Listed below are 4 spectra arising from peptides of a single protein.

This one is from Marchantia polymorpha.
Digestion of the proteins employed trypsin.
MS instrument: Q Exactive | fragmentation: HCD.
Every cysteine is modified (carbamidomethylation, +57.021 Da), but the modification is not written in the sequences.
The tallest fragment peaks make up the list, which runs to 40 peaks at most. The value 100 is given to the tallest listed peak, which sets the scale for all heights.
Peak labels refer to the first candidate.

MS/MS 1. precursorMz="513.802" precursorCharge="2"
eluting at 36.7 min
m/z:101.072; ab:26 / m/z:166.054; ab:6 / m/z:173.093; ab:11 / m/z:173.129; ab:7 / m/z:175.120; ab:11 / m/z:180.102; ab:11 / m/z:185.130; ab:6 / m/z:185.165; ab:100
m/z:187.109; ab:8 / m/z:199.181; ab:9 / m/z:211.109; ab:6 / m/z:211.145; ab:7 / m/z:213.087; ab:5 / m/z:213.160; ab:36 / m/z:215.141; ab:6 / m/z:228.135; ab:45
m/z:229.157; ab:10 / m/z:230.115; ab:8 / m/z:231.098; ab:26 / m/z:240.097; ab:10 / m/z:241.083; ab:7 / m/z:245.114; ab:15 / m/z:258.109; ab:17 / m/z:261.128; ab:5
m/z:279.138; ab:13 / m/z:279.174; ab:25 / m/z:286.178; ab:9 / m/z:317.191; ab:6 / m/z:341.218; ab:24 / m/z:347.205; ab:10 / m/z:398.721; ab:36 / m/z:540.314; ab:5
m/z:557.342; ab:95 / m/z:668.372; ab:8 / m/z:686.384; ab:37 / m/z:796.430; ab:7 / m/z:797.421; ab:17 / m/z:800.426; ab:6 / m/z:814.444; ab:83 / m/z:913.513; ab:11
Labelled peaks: 175.120 [y1], 347.205 [y3], 557.342 [y5], 279.174 [y5^2+], 686.384 [y6], 814.444 [y7], 913.513 [y8], 213.160 [b2], 341.218 [b3], 540.314 [y5-NH3], 668.372 [y6-H2O], 796.430 [y7-H2O], 797.421 [y7-NH3], 398.721 [y7-H2O^2+], 185.165 [a2], 173.093 [AT internal], 185.130 [LA internal], 211.145 [PL internal], 228.135 [VQ internal], 230.115 [QE-CO internal], 240.097 [QE-H2O internal], 258.109 [QE internal], 286.178 [LAT internal], 101.072 [immonium Q]
Likeliest peptide: IVQEPLATR (0.99)

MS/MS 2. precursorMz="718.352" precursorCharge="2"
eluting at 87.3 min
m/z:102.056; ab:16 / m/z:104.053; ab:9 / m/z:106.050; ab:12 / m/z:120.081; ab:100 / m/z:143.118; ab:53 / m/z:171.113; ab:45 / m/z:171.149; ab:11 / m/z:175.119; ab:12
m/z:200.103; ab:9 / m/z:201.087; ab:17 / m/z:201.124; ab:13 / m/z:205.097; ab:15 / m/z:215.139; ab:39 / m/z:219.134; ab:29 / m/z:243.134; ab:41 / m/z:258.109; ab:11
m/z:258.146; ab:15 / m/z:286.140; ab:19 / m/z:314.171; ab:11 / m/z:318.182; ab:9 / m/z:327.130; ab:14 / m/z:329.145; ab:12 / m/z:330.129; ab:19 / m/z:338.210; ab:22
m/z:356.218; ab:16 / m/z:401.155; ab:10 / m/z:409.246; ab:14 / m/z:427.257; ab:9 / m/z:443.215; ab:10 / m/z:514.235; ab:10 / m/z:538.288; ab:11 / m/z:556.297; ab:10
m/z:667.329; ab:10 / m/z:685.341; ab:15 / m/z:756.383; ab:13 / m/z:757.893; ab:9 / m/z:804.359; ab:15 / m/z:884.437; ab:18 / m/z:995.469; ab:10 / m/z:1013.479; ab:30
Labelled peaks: 106.050 [y1], 219.134 [y2], 243.134 [b2], 356.218 [b3], 427.257 [b4], 556.297 [b5], 685.341 [b6], 756.383 [b7], 884.437 [b8], 1013.479 [b9], 201.124 [y2-H2O], 258.146 [y3-H2O], 338.210 [b3-H2O], 409.246 [b4-H2O], 538.288 [b5-H2O], 667.329 [b6-H2O], 995.469 [b9-H2O], 102.056 [a1], 215.139 [a2], 143.118 [GL-CO internal], 171.113 [GL internal], 200.103 [AQ internal], 201.087 [AE internal], 205.097 [FG internal], 258.109 [QE internal], 314.171 [LAE internal], 318.182 [FGL internal], 329.145 [EAQ internal], 330.129 [AEE internal], 443.215 [LAEE internal], 120.081 [immonium F]
Likeliest peptide: ELLAEEAQEFGLS (0.99)

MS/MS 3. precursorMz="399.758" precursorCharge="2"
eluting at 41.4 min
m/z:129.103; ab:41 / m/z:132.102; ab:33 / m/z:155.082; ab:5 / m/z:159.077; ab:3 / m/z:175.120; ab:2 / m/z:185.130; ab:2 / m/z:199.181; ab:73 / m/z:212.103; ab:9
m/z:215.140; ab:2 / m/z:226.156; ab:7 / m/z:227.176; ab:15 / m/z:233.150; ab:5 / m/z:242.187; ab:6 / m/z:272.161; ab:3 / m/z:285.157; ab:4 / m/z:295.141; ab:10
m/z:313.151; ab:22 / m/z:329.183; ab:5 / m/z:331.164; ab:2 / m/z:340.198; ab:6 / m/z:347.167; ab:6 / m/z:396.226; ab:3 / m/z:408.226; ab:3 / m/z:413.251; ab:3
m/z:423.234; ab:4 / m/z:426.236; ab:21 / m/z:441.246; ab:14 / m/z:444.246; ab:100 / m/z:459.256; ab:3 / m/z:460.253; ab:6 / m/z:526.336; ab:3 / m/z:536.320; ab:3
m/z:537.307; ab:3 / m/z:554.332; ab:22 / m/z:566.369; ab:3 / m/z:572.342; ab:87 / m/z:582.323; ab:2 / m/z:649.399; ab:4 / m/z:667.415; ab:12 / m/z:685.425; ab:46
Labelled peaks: 132.102 [y1], 233.150 [y2], 444.246 [y5], 572.342 [y6], 685.425 [y7], 227.176 [b2], 566.369 [b6], 667.415 [b7], 215.140 [y2-H2O], 272.161 [y3-H2O], 329.183 [y4-H2O], 426.236 [y5-H2O], 554.332 [y6-H2O], 649.399 [b7-H2O], 199.181 [a2], 155.082 [PG internal], 159.077 [GT internal], 212.103 [PGG internal], 226.156 [KP internal], 242.187 [LK internal], 313.151 [PGGT internal], 340.198 [KPGG internal]
Likeliest peptide: ILKPGGTL (0.99)

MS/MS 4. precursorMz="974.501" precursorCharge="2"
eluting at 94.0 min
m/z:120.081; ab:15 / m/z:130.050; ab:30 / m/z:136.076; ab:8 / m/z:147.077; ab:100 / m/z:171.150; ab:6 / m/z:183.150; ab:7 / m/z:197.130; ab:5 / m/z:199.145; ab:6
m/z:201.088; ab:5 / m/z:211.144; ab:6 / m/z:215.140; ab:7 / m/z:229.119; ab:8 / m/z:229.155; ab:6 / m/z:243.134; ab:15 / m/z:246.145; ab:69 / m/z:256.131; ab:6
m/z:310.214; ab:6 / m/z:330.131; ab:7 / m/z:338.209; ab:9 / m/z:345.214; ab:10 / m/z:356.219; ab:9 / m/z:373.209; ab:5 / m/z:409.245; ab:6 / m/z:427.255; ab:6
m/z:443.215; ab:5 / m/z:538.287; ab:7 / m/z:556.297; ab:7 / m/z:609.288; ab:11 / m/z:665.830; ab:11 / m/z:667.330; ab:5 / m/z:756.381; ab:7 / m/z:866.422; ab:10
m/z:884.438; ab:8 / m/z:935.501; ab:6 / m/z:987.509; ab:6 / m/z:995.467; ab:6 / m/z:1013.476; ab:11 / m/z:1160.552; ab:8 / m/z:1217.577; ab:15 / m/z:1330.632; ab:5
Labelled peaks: 147.077 [y1], 246.145 [y2], 345.214 [y3], 243.134 [b2], 356.219 [b3], 427.255 [b4], 556.297 [b5], 756.381 [b7], 884.438 [b8], 1013.476 [b9], 1160.552 [b10], 1217.577 [b11], 130.050 [y1-NH3], 229.119 [y2-NH3], 338.209 [b3-H2O], 409.245 [b4-H2O], 538.287 [b5-H2O], 667.330 [b6-H2O], 866.422 [b8-H2O], 995.467 [b9-H2O], 215.140 [a2], 171.150 [VV-CO internal], 199.145 [VV internal], 201.088 [AE internal], 330.131 [AEE internal], 373.209 [SSVV internal], 443.215 [LAEE internal], 120.081 [immonium F]
Likeliest peptide: ELLAEEAQEFGLSSVVVQ (0.99)

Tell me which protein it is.
Anamorsin homolog (Mp_5g14280, A0AAF6BI97).

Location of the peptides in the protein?
ILKPGGTL (83-90), IVQEPLATR (91-99), ELLAEEAQEFGLS (100-112), ELLAEEAQEFGLSSVVVQ (100-117).

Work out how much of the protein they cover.
Covered: 35 of 336 residues = 10%.